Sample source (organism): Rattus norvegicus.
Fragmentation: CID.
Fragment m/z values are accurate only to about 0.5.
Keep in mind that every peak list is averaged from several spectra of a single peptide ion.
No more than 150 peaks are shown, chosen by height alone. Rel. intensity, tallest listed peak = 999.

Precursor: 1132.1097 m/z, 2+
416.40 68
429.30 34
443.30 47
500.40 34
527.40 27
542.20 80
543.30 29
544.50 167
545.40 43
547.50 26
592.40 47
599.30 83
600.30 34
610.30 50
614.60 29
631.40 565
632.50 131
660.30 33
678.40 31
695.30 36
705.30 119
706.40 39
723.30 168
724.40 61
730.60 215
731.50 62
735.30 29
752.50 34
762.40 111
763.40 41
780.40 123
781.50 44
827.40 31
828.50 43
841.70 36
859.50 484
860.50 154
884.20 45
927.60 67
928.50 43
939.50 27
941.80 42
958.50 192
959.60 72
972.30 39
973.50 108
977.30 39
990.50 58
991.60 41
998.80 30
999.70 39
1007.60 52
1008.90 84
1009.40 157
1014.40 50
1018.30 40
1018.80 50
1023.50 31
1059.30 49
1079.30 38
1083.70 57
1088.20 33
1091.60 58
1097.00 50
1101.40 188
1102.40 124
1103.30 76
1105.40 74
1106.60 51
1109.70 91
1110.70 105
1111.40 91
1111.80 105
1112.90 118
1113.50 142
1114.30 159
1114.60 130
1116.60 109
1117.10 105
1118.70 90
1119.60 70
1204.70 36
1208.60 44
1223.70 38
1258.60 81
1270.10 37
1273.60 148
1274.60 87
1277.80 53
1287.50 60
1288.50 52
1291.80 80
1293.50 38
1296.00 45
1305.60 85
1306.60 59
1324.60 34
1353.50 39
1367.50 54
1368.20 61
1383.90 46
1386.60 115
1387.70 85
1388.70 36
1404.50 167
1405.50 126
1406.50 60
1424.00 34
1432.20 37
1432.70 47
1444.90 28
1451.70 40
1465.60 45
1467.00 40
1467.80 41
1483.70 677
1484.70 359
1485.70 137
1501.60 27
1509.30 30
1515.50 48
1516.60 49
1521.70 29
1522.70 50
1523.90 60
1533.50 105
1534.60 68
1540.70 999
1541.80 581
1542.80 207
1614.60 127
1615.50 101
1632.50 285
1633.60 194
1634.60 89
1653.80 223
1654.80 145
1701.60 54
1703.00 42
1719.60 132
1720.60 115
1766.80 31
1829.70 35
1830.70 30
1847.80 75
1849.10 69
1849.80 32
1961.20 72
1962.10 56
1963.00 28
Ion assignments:
631.40 → y5
859.50 → y7 +EV
958.50 → y8 +V
1273.60 → y10 +EW
1386.60 → y11 +L
1483.70 → y12 +P
1540.70 → y13 +G
1653.80 → y14 +L
1766.80 → y15 +L
1008.90 → y17²⁺ +YS
610.30 → b5
723.30 → b6 +L
780.40 → b7 +G
990.50 → b9 +PL
1305.60 → b11 +EW
1404.50 → b12 +V
1533.50 → b13 +E
1719.60 → b15 +VS
1847.80 → b16 +Q
1465.60 → y12-H2O
1522.70 → y13-H2O
705.30 → b6-H2O
762.40 → b7-H2O
1101.40 → b10-H2O
1287.50 → b11-H2O
695.30 → a6
752.50 → a7
632.50 → y5 isotope
706.40 → b6-H2O isotope
724.40 → b6 isotope
763.40 → b7-H2O isotope
781.50 → b7 isotope
860.50 → y7 isotope
959.60 → y8 isotope
991.60 → b9 isotope
1102.40 → b10-H2O isotope
1274.60 → y10 isotope
1288.50 → b11-H2O isotope
1306.60 → b11 isotope
1387.70 → y11 isotope
1405.50 → b12 isotope
1484.70 → y12 isotope
1534.60 → b13 isotope
1541.80 → y13 isotope
1654.80 → y14 isotope
1720.60 → b15 isotope
Possible sequences:
  FVYSLLGPLEWVEVSQLQR (secure, 99%)
Modifications: none
Molecular formula: C107H163N25O29